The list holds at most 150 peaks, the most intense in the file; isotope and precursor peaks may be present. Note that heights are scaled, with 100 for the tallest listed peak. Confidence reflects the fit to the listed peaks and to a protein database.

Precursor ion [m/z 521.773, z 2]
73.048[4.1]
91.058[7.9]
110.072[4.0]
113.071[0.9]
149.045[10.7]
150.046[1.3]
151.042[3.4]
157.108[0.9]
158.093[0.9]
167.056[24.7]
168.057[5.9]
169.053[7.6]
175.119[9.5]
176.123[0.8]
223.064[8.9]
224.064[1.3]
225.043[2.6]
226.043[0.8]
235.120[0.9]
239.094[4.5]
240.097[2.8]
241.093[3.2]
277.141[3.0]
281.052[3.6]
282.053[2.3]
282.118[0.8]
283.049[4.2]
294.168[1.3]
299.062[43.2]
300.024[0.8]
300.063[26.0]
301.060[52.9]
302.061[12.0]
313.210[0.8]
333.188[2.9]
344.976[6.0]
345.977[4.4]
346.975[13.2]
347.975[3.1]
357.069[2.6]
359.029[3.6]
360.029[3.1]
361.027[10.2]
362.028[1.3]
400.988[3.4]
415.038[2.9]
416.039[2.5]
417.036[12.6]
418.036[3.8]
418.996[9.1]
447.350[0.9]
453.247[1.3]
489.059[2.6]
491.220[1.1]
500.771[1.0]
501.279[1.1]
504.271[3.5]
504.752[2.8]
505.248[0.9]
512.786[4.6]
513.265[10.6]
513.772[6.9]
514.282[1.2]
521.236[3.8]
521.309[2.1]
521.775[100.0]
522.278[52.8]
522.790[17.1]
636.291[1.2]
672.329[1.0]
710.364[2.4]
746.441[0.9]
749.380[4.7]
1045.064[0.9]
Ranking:
#1 HRLSSEASR	high, 90%
Chemical formula: C41H71N17O15
Monoisotopic mass: 1041.5316 Da
Cleavages seen: 5 of 8
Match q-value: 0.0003
Protein: Phenylalanine--tRNA ligase beta subunit (pheT, Q0RFA4)
Protein positions: 389-397
Organism: Frankia alni
Precursor neutral mass: 1041.531 Da
Residues whose order the peaks leave open: S4-E6, A7-S8
Annotated peaks:
110.072  H immonium
157.108  y(1)-H2O
158.093  y(1)-NH3
175.119  y(1)
176.123  y(1) iso1
277.141  b(2)-NH3
294.168  b(2)
333.188  y(3)
453.247  y(8) 2+
513.265  precursor-NH3 2+
513.772  precursor-NH3 2+ iso1
521.775  precursor 2+
522.278  precursor 2+ iso1
636.291  y(6)
710.364  b(6)
749.380  y(7)

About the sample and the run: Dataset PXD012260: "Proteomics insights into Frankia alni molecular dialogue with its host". Species of origin: Frankia alni ACN14a. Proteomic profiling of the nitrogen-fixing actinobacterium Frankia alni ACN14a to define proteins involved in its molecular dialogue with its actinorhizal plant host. Experimental condition: strain: ACN14a. Proteolysis was carried out with trypsin. Mass spectrometer used: Q Exactive.